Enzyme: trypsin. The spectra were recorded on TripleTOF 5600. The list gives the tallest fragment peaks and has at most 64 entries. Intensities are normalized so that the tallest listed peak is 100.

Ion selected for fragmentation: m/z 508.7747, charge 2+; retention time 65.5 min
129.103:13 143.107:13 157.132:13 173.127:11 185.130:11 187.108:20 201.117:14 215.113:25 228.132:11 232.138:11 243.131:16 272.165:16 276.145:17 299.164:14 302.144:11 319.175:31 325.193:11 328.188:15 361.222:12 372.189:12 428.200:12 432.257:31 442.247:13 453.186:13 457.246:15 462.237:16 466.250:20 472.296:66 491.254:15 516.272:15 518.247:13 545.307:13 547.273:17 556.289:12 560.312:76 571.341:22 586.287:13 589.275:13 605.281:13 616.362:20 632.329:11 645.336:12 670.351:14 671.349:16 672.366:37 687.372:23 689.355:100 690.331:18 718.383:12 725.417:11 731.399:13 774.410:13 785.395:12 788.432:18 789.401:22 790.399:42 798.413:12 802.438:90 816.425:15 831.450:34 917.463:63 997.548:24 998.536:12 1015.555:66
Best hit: VDIEQISGR
Reliability: very high
Chemical formula: C42H73N13O16 | Theoretical neutral mass: 1015.5298 Da | Cleavages seen: 7 of 8 | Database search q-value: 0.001 | Neutral mass: 1015.535 Da | Residues whose order the peaks leave open: G8-R9
Matched peaks: a2 (187.108), y2-NH3 (215.113), y2 (232.138), y3-NH3 (302.144), y3 (319.175), b3 (328.188), y4 (432.257), y5 (560.312), y6-H2O (671.349), y6 (689.355), b7 (785.395), y7 (802.438), y8 (917.463)